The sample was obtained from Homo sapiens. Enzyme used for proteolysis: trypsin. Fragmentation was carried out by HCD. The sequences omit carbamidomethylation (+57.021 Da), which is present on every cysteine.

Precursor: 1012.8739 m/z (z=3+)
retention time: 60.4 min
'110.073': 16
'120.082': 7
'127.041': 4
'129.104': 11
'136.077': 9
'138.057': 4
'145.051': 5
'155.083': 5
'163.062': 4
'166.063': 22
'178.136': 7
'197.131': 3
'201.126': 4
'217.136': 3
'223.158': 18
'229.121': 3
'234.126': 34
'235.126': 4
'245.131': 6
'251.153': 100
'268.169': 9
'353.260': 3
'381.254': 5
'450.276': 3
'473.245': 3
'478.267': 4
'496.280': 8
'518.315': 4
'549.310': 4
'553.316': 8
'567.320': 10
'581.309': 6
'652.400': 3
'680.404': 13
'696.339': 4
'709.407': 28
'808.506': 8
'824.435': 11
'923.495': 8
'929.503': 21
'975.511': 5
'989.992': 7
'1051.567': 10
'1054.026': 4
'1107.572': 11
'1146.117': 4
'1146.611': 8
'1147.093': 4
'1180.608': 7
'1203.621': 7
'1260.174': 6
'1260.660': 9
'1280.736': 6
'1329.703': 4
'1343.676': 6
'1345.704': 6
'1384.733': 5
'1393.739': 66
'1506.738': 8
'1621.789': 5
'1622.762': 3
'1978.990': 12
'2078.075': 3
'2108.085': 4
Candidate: LHPGIIDAIKPFLDYYEQVDGVSYRK (almost certain, 99%)
Precursor error: +8.0 ppm | Bonds covered: 11 of 25 | Measured neutral mass: 3035.600 Da | Residues the ladder does not order: L1-H2, P3-I5, D7-K10, P11-D14, Q18-V19, G21-V22, S23-K26
What each peak is: 110.073 -> imm H; 120.082 -> imm F; 129.104 -> y1-18; 136.077 -> imm Y; 155.083 -> int. PG; 201.126 -> int. ID-28; 217.136 -> int. PF-28; 223.158 -> a2; 229.121 -> int. ID; 245.131 -> int. PF; 251.153 -> b2; 268.169 -> int. PGI; 381.254 -> int. PGII; 473.245 -> int. PFLD; 496.280 -> int. PGIID; 518.315 -> b5; 553.316 -> y4; 567.320 -> int. PGIIDA; 709.407 -> y6; 824.435 -> y7; 989.992 -> y16^2; 1051.567 -> y9; 1180.608 -> y10; 1203.621 -> y20^2; 1343.676 -> y11; 1384.733 -> y24-18^2; 1393.739 -> y24^2; 1506.738 -> y12; 1978.990 -> y16